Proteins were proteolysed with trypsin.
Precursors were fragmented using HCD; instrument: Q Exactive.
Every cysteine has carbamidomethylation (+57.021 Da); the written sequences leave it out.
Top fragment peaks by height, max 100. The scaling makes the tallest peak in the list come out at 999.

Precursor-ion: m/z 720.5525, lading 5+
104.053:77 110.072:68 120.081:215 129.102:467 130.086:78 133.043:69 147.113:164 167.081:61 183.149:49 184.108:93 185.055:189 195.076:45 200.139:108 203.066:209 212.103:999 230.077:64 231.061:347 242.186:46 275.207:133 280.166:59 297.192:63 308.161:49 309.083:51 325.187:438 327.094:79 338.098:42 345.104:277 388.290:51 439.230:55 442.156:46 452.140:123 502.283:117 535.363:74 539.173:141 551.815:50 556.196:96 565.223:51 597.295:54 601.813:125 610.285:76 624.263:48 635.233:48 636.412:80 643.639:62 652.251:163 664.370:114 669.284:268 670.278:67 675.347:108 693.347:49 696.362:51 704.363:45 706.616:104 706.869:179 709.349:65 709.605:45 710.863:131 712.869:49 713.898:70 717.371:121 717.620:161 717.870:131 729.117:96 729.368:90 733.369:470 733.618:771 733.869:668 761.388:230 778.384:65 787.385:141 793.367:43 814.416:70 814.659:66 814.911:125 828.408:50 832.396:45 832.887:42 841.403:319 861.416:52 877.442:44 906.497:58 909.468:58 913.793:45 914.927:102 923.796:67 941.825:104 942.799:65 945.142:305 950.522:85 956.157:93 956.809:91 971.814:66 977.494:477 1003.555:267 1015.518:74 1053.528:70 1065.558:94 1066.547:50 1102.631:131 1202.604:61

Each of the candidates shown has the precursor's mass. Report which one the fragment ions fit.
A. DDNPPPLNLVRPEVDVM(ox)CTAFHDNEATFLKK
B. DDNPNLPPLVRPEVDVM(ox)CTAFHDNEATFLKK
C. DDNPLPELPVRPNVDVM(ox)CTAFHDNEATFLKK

Chosen: B (DDNPNLPPLVRPEVDVM(ox)CTAFHDNEATFLKK).

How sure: 99%
Assigned peaks: 104.053 = immonium M | 110.072 = immonium H | 120.081 = immonium F | 129.102 = y1-H2O | 130.086 = y1-NH3 | 133.043 = immonium C(cam) | 147.113 = y1 | 203.066 = a2 | 231.061 = b2 | 275.207 = y2 | 325.187 = internal PNL | 327.094 = b3-H2O | 345.104 = b3 | 388.290 = y3 | 439.230 = internal NPNL | 442.156 = b4 | 535.363 = y4 | 539.173 = b5-NH3 | 556.196 = b5 | 601.813 = y10++ | 610.285 = y15+++ | 636.412 = y5 | 652.251 = b6-NH3 | 669.284 = b6 | 675.347 = y11++ | 710.863 = y12++ | 729.368 = b13++ | 761.388 = y13++ | 832.396 = y14-H2O++ | 832.887 = y14-NH3++ | 841.403 = y14++ | 877.442 = b16-NH3++ | 914.927 = y15++ | 945.142 = y24+++ | 950.522 = y8 | 977.494 = y25+++ | 1065.558 = y9 | 1202.604 = y10